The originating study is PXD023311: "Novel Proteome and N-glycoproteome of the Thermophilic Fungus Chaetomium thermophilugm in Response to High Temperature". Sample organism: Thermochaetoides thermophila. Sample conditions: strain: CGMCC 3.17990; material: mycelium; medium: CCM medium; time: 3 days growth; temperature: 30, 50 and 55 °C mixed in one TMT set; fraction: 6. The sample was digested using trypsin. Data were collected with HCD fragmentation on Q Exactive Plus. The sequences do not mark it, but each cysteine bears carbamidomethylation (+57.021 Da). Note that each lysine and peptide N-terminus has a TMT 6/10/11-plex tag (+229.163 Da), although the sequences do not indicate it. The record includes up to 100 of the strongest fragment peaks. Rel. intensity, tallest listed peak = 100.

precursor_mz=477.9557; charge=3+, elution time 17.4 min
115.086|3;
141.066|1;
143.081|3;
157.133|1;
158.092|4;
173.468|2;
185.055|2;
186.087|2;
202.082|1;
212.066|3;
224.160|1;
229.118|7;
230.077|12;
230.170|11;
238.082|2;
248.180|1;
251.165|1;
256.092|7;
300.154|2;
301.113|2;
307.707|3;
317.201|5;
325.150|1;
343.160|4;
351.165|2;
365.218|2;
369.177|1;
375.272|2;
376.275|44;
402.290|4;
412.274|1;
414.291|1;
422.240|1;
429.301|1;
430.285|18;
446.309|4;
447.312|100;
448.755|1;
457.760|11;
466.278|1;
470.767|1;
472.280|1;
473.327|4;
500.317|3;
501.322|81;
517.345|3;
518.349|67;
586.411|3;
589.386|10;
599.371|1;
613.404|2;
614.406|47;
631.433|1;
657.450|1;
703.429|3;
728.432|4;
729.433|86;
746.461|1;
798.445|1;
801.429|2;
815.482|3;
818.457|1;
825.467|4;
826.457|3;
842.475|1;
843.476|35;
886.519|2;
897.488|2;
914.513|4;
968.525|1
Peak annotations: 447.312 -> y2 | 729.433 -> b5 | 501.322 -> b3 | 518.349 -> y3 | 614.406 -> b4 | 376.275 -> y1 | 843.476 -> b6 | 430.285 -> b2 | 230.077 -> internal DN | 230.170 -> whole tag | 457.760 -> y7-17(2+) | 589.386 -> y4 | 229.118 -> internal LD | 317.201 -> b1 | 914.513 -> b7 | 825.467 -> b6-18 | 343.160 -> internal LDN | 158.092 -> internal NA-28 | 402.290 -> a2 | 473.327 -> a3 | 115.086 -> internal AA-28 | 815.482 -> a6 | 586.411 -> a4 | 826.457 -> b6-17 | 703.429 -> y5 | 143.081 -> internal AA | 186.087 -> internal NA | 300.154 -> internal ALD | 301.113 -> internal DNA | 897.488 -> b7-17 | 801.429 -> y6-17 | 886.519 -> a7 | 224.160 -> y2(2+) | 818.457 -> y6 | 466.278 -> y7(2+) | 412.274 -> b2-18 | 968.525 -> b8-17 | 202.082 -> internal DN-28 | 251.165 -> y3-17(2+) | 429.301 -> y2-18 | 472.280 -> precursor-17(3+)
Likeliest peptide: SIALDNAAAK
Assignment confidence: 0.99
Modifications: only the fixed ones
Elemental formula: C57[13C]8H112N14[15N]2O19
Calculated mass: 1430.8499 Da
Precursor error: -3.2 ppm
Backbone bonds with an ion: 9 of 9
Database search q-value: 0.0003
Taxon: Chaetomium thermophilum
Residues whose order the peaks leave open: none